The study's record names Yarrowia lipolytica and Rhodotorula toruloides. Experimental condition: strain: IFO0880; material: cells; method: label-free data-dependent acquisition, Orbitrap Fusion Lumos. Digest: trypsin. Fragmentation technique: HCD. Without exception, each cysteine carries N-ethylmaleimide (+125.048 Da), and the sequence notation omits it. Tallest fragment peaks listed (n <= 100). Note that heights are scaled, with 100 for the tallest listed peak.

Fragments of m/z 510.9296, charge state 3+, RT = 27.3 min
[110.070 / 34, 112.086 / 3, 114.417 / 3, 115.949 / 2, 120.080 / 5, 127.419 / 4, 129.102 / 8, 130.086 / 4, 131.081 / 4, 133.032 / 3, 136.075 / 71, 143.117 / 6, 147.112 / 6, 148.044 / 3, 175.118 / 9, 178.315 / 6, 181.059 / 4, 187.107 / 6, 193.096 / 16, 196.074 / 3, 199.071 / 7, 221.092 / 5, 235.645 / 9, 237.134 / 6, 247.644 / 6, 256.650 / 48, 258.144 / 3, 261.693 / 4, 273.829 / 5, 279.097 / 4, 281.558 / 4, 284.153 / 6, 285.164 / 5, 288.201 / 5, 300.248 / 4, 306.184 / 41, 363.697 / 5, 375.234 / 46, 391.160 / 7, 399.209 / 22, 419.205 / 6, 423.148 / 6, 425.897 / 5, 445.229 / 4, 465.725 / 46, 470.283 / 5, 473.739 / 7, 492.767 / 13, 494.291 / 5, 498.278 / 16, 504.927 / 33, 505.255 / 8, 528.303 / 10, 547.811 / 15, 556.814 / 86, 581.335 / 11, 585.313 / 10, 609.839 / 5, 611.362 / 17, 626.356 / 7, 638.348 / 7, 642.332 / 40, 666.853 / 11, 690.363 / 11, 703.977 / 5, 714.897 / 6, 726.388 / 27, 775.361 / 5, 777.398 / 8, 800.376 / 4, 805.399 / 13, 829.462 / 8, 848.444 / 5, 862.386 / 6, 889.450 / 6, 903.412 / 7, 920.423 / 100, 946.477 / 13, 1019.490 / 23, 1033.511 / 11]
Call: RQNVSGYDVHSLR
Probability: 0.99
Chemical formula: C64H103N23O21; Mass error: -1.9 ppm; Matched intensity: 64%; Bond coverage: 11 of 12; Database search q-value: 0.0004; Neutral mass: 1529.767 Da
Identified fragments: immonium H at 110.070; immonium R-NH3 at 112.086; immonium Y at 136.075; y1 at 175.118; internal VS at 187.107; internal GY-CO at 193.096; internal GY at 221.092; internal VH at 237.134; y4-H2O(2+) at 247.644; y4(2+) at 256.650; internal YD at 279.097; b5-H2O(2+) at 284.153; b2 at 285.164; y2 at 288.201; y5(2+) at 306.184; y6(2+) at 363.697; y3 at 375.234; b3 at 399.209; internal SGYD at 423.148; y7(2+) at 445.229; a4 at 470.283; y8(2+) at 473.739; b4 at 498.278; precursor-H2O(3+) at 504.927; precursor-NH3(3+) at 505.255; b5 at 585.313; y5 at 611.362; b6 at 642.332; y6 at 726.388; a7 at 777.398; b7 at 805.399; y7 at 889.450; b8 at 920.423; y8 at 946.477; b9 at 1019.490; y9 at 1033.511